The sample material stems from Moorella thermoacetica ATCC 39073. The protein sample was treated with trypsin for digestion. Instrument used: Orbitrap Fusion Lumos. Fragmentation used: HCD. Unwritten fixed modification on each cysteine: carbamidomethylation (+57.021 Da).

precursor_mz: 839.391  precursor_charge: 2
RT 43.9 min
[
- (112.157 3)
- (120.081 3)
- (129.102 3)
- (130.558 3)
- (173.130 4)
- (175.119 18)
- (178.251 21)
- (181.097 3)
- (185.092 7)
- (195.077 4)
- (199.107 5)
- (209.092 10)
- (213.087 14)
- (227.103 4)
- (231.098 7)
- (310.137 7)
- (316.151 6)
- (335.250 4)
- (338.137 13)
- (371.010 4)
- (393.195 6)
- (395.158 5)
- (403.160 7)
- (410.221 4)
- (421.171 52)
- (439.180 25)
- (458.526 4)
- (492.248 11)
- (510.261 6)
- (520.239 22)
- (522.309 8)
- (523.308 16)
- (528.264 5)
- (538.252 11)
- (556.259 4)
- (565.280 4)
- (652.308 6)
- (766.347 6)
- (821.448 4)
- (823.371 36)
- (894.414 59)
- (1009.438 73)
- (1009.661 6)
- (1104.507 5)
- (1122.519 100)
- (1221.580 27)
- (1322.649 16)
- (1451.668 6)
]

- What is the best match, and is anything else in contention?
  EPETVLDAGNSGTTMR (99%)

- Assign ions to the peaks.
    1122.519 y11
  1009.438 y10
  894.414 y9
  823.371 y8
  1221.580 y12
  439.180 b4-H2O
  175.119 y1
  1322.649 y13
  213.087 internal ET-H2O
  338.137 b3-H2O
  538.252 b5-H2O
  209.092 b2-H2O
  231.098 internal ET
  766.347 y7
  1451.668 y14
  652.308 y6
  199.107 a2
  528.264 a5
  1104.507 y11-H2O
  556.259 b5
  565.280 y5
  227.103 b2

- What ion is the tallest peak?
  That peak, m/z 1122.519, is y11: the last 11 residues (LDAGNSGTTMR), charge 1+.

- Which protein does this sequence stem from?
  3-phosphoshikimate 1-carboxyvinyltransferase (aroA, Q2RIU4), residues 83 to 98; it is shared, with other genes numbering 1.